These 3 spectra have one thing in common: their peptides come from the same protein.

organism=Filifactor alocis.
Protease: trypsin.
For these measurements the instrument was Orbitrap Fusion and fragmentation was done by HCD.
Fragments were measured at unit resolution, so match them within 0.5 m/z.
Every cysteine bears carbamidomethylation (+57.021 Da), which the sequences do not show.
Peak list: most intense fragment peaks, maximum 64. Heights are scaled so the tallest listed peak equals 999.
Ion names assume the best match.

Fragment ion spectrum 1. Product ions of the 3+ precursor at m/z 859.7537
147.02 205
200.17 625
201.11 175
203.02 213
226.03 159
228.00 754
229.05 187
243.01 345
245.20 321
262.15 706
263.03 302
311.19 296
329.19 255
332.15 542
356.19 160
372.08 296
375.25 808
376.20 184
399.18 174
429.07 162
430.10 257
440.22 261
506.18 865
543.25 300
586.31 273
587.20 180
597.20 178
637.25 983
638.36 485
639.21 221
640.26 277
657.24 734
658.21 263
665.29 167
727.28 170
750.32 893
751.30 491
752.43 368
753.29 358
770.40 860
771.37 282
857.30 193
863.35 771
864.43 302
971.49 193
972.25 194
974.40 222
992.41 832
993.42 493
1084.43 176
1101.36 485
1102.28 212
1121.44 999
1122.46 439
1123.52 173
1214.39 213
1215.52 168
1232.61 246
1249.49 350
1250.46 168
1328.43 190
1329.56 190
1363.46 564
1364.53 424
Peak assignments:
  147.02 y1+
  262.15 y2+
  375.25 y3+
  506.18 y4+
  637.25 y5+
  750.32 y6+
  863.35 y7+
  992.41 y8+
  1121.44 y9+
  1249.49 y10+
  1363.46 y11+
  228.00 b2+
  586.31 b5+
  657.24 b6+
  770.40 b7+
  857.30 b8+
  972.25 b9+
  1101.36 b10+
  1214.39 b11+
  1328.43 b12+
  665.29 b12++
  974.40 y8-H2O+
  440.22 b4-H2O+
  640.26 b6-NH3+
  1084.43 b10-NH3+
  200.17 a2+
  430.10 a4+
  329.19 b3+ or b6++
  376.20 y3+ M+1
  638.36 y5+ M+1
  658.21 b6+ M+1
  751.30 y6+ M+1
  771.37 b7+ M+1
  864.43 y7+ M+1
  993.42 y8+ M+1
  1102.28 b10+ M+1
  1122.46 y9+ M+1
  1215.52 b11+ M+1
  1250.46 y10+ M+1
  1329.56 b12+ M+1
  1364.53 y11+ M+1
Assignment: NLTEQAISDEINQEELLMMLDK
P(correct): 0.99

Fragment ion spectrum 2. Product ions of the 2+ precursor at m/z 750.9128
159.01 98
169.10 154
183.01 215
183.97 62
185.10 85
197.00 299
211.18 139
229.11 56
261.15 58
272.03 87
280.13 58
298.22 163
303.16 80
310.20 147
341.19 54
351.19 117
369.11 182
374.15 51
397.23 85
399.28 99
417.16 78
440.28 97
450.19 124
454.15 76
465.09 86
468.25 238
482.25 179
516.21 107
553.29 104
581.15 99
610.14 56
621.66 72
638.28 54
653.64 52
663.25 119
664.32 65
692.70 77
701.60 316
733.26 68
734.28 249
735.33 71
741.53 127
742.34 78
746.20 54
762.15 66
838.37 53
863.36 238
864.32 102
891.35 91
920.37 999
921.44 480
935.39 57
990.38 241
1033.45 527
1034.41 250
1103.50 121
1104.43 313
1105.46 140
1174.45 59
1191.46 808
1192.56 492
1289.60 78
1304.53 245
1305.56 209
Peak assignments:
  303.16 y3+
  417.16 y4+
  516.21 y5+
  663.25 y6+
  734.28 y7+
  863.36 y8+
  920.37 y9+
  1033.45 y10+
  1104.43 y11+
  1191.46 y12+
  1304.53 y13+
  701.60 y14++
  197.00 b2+
  310.20 b3+
  397.23 b4+
  468.25 b5+
  581.15 b6+
  638.28 b7+
  838.37 b9+
  229.11 y2-NH3+
  1174.45 y12-NH3+
  450.19 b5-H2O+
  169.10 a2+
  369.11 a4+
  440.28 a5+
  553.29 a6+
  664.32 y6+ M+1
  735.33 y7+ M+1
  864.32 y8+ M+1
  921.44 y9+ M+1
  1034.41 y10+ M+1
  1105.46 y11+ M+1
  1192.56 y12+ M+1
  1305.56 y13+ M+1
Assignment: VPISALGEAFVNGAR
P(correct): 0.99

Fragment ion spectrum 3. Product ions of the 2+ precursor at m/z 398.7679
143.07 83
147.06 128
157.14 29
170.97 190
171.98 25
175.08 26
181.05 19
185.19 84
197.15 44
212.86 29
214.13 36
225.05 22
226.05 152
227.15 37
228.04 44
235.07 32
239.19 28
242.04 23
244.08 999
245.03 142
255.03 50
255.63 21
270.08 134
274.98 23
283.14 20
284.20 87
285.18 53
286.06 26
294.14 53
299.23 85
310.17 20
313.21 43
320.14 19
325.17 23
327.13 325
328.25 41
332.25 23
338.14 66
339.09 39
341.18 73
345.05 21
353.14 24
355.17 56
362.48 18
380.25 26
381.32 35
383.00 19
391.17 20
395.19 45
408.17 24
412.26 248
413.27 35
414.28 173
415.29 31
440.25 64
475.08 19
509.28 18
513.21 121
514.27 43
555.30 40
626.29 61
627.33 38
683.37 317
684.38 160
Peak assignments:
  147.06 y1+
  244.08 y2+
  414.28 y4+
  513.21 y5+
  626.29 y6+
  683.37 y7+
  170.97 b2+
  284.20 b3+
  440.25 b5+
  226.05 y2-H2O+
  143.07 a2+
  412.26 a5+
  415.29 y4+ M+1
  514.27 y5+ M+1
  684.38 y7+ M+1
Assignment: IGLVGIPK
P(correct): 0.99

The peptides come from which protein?
TRAP transporter, 4TM/12TM fusion protein (HMPREF0389_00702, D6GPS9).

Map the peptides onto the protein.
NLTEQAISDEINQEELLMMLDK (11-32), IGLVGIPK (351-358), VPISALGEAFVNGAR (414-428).

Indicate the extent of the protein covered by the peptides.
Of the 655 residues in the protein, the peptides cover 45, or 7%.